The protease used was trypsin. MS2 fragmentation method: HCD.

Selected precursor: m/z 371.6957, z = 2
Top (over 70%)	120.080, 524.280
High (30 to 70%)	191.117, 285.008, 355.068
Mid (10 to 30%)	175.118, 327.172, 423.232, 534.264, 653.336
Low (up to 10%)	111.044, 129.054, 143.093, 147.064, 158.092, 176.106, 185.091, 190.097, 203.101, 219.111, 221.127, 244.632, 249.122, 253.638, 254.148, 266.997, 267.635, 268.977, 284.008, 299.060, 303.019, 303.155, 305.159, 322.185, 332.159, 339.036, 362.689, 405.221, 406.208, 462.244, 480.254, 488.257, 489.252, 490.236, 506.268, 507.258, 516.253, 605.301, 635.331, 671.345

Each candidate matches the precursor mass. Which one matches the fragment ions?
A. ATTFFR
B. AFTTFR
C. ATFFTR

B
Per candidate, the matched b and y ions number 3 for A, 6 for B and 3 for C.

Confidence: secure
Ions assigned:
  120.080 imm(F)
  158.092 y1-17
  175.118 y1
  185.091 internal-TT-18
  191.117 a2
  203.101 internal-TT
  219.111 b2
  221.127 internal-FT-28
  249.122 internal-FT
  253.638 y4-18^2+
  305.159 y2-17
  322.185 y2
  327.172 y5-18^2+
  362.689 precursor-18^2+
  405.221 y3-18
  406.208 y3-17
  423.232 y3
  506.268 y4-18
  507.258 y4-17
  524.280 y4
  653.336 y5-18
  671.345 y5